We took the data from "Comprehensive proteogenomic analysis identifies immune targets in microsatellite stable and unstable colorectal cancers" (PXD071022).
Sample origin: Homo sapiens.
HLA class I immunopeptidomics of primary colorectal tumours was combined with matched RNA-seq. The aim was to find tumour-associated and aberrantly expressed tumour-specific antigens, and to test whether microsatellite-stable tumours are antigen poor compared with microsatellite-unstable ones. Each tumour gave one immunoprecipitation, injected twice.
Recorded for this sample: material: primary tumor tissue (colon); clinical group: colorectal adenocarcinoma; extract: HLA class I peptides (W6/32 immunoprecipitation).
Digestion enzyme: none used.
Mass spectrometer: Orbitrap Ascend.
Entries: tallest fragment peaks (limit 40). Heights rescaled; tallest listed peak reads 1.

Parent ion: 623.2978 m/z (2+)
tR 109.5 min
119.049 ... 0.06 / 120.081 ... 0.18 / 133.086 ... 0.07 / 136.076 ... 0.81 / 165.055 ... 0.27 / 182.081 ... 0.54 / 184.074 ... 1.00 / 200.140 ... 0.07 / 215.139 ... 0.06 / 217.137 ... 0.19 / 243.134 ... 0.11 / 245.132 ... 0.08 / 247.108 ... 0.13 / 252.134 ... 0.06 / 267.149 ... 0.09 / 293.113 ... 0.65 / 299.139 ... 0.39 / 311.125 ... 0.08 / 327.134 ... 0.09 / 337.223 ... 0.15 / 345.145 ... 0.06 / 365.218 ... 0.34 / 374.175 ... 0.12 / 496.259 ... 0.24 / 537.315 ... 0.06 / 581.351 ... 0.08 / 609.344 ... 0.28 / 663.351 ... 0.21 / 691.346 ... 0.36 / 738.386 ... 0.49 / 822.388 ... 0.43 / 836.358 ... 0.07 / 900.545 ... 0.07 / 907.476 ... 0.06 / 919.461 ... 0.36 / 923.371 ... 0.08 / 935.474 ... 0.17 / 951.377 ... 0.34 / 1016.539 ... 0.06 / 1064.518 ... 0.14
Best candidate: YYPPGIMLEY
Probability: 0.99
Lower-ranked matches: none found
Monoisotopic mass: 1244.5787 Da
Mass error: +1.8 ppm
Explained intensity: 63%
Backbone bonds with an ion: 5 of 9
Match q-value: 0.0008
Protein's organism: Homo sapiens
Neutral mass: 1244.581 Da
Stretches of unproven order: P3-I6
Peak identities: 136.076 = imm(Y), 182.081 = y1, 215.139 = LE-CO internal, 217.137 = IM-CO internal, 243.134 = LE internal, 245.132 = IM internal, 252.134 = PPG internal, 293.113 = y2-H2O, 299.139 = a2, 311.125 = y2, 327.134 = b2, 365.218 = PPGI internal, 374.175 = MLE internal, 496.259 = PPGIM internal, 609.344 = PPGIML internal, 663.351 = a6, 691.346 = b6, 822.388 = b7, 907.476 = a8, 919.461 = y8, 935.474 = b8, 1064.518 = b9